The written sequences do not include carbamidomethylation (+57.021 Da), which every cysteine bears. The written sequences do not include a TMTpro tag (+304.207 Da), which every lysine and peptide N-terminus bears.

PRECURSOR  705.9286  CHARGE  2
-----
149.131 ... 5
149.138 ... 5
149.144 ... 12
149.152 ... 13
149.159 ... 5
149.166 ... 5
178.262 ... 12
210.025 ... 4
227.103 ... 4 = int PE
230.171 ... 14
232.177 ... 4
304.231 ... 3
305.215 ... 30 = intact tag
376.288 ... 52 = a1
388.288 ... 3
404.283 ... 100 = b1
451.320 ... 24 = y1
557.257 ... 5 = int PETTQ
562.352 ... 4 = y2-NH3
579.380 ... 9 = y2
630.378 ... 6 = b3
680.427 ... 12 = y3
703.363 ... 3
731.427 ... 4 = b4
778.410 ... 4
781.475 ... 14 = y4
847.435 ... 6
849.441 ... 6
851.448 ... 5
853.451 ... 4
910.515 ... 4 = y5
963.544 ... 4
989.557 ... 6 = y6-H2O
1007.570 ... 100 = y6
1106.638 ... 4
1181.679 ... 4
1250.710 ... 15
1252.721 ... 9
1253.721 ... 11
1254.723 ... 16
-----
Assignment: VPETTQK (confident, 99%)
Mods: only the fixed ones; Formula: C50[13C]14H109N11[15N]4O19; Theoretical neutral mass: 1409.8375 Da; Intensity explained: 68%; Backbone bonds with an ion: 6 of 6; Residues whose order the peaks leave open: none

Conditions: Biological source: Mus musculus. Digested with trypsin. Acquired on Orbitrap Fusion Lumos with HCD.